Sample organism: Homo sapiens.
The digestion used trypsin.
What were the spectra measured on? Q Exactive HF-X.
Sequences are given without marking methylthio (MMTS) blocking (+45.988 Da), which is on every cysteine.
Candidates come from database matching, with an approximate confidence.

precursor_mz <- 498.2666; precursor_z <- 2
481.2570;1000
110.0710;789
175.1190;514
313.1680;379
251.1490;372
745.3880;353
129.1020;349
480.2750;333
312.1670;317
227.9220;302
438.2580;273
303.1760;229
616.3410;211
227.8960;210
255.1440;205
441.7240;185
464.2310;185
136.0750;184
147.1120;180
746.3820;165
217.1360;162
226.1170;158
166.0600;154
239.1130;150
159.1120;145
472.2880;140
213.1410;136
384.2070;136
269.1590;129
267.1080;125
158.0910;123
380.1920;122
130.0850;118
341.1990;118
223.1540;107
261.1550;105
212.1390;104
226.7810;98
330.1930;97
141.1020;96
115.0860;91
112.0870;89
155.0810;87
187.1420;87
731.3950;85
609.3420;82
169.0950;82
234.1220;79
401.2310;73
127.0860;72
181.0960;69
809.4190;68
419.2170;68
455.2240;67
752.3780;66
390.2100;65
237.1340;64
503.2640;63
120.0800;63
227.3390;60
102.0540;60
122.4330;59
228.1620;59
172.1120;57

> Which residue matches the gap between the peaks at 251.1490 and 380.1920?
The residue mass of glutamate (E) is 129.0426, which matches the gap of 129.0430.

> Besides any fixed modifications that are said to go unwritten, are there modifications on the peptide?
Negative.

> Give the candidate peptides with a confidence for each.
* LHELAEQR: near certain, 99%

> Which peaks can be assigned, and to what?
| m/z | ion |
|---|---|
| 102.0540 | imm. E |
| 110.0710 | imm. H |
| 112.0870 | imm. R-NH3 |
| 158.0910 | y(1)-NH3 |
| 175.1190 | y(1) |
| 223.1540 | a(2) |
| 251.1490 | b(2) |
| 303.1760 | y(2) |
| 380.1920 | b(3) |
| 441.7240 | y(7)²⁺ |
| 503.2640 | y(4) |
| 616.3410 | y(5) |
| 745.3880 | y(6) |

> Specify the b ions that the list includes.
b2 and b3.

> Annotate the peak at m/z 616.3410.
The peak at m/z 616.3410 comes from y(5), that is, the last 5 residues (LAEQR), charge 1+.